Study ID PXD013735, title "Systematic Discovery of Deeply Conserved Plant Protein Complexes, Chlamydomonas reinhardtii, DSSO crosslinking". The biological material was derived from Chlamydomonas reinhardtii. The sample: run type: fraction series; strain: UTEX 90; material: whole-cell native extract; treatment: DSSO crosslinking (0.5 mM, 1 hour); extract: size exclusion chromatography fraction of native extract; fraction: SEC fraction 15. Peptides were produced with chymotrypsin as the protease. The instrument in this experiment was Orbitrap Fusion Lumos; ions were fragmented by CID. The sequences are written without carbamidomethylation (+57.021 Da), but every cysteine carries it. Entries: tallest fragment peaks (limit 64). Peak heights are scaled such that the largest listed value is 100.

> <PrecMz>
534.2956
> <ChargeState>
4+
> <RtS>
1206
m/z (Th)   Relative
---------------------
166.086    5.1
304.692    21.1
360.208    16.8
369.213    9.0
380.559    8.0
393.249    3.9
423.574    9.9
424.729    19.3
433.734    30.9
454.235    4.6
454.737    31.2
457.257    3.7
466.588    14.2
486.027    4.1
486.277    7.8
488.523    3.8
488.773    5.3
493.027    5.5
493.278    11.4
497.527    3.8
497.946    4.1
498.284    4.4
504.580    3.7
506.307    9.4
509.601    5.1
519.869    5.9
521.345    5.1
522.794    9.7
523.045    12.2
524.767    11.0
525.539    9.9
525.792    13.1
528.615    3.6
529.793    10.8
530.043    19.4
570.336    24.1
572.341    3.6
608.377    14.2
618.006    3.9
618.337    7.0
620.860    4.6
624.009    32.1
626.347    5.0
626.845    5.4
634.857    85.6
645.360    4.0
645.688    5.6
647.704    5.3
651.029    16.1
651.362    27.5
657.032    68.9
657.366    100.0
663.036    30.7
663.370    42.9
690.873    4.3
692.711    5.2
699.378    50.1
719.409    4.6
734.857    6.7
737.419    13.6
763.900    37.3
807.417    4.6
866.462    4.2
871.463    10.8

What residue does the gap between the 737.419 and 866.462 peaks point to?
Between the peaks lies a gap of 129.043, matching glutamate (E), for which the residue mass is 129.043.

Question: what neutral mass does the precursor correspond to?
2133.153 Da, from (m/z − 1.00728) × 4.

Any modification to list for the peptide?
No reportable modification.

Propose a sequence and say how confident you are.
RKQTERVIQEEESKKVF (prob. 0.99)

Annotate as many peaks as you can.
| m/z | ion |
|---|---|
| 166.086 | y1 |
| 393.249 | y3 |
| 521.345 | y4 |
| 608.377 | y5 |
| 304.692 | y5²⁺ |
| 737.419 | y6 |
| 369.213 | y6²⁺ |
| 866.462 | y7 |
| 433.734 | y7²⁺ |
| 497.946 | y12³⁺ |
| 506.307 | b8²⁺ |
| 570.336 | b9²⁺ |
| 380.559 | b9³⁺ |
| 634.857 | b10²⁺ |
| 423.574 | b10³⁺ |
| 699.378 | b11²⁺ |
| 466.588 | b11³⁺ |
| 763.900 | b12²⁺ |
| 509.601 | b12³⁺ |
| 807.417 | b13²⁺ |
| 871.463 | b14²⁺ |
| 624.009 | b15³⁺ |
| 657.032 | b16³⁺ |
| 719.409 | y6-H2O |
| 360.208 | y6-H2O²⁺ |
| 424.729 | y7-H2O²⁺ |
| 626.347 | b10-NH3²⁺ |
| 529.793 | p-H2O⁴⁺ |
| 530.043 | p-NH3⁴⁺ |
| 498.284 | y12³⁺ 13C |
| 626.845 | b10-NH3²⁺ 13C |
| 657.366 | b16³⁺ 13C |

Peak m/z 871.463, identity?
m/z 871.463: b14²⁺, the first 14 residues (RKQTERVIQEEESK), charge 2+.

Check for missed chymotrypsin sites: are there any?
No missed cleavages.

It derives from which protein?
ATP-dependent Clp protease proteolytic subunit (clpP, P42380), residues 334 to 350.

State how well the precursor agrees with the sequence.
That is an error of -0.4 ppm, since the calculated m/z is 534.2958.